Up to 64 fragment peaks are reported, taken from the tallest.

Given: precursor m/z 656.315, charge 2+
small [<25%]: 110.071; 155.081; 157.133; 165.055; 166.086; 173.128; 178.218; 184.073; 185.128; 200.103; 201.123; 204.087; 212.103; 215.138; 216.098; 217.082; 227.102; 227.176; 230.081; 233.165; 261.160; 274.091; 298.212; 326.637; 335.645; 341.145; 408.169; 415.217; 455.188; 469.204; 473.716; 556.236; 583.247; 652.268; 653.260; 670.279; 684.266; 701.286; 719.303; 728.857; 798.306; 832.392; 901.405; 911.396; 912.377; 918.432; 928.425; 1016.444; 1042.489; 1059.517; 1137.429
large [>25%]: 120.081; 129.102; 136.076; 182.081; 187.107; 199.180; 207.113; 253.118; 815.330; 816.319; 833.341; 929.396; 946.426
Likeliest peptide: NPENQSYLIAY (0.99)
Molecular formula: C59H86N14O20
Theoretical neutral mass: 1310.6143 Da
Intensity explained: 61%
Backbone bonds with an ion: 9 of 10
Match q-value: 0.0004
Protein: Wings apart-like protein homolog (WAPL, Q7Z5K2)
Species: Homo sapiens
Order taken from the database: N1-P2
Assignments: 182.081 (y1), 253.118 (y2), 212.103 (b2), 341.145 (b3), 455.188 (b4), 583.247 (b5), 670.279 (b6), 833.341 (b7), 946.426 (b8), 1059.517 (b9), 652.268 (b6-H2O), 815.330 (b7-H2O), 816.319 (b7-NH3), 929.396 (b8-NH3), 1042.489 (b9-NH3), 918.432 (a8), 157.133 (int. IA-CO), 185.128 (int. IA), 199.180 (int. LI-CO), 216.098 (int. QS), 227.102 (int. PE), 227.176 (int. LI), 298.212 (int. LIA), 469.204 (int. PENQ), 556.236 (int. PENQS), 719.303 (int. PENQSY), 136.076 (imm(Y))

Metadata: The sample comes from Homo sapiens. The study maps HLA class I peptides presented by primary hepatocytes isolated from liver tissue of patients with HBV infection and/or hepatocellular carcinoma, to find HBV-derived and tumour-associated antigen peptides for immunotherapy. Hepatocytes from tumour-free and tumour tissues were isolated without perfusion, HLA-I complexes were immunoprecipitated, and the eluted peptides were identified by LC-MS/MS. Sample details: extract: HLA-I bound peptides (immunoprecipitation). Digestion enzyme: none used. Instrument: Orbitrap Fusion Lumos (fragmentation by HCD).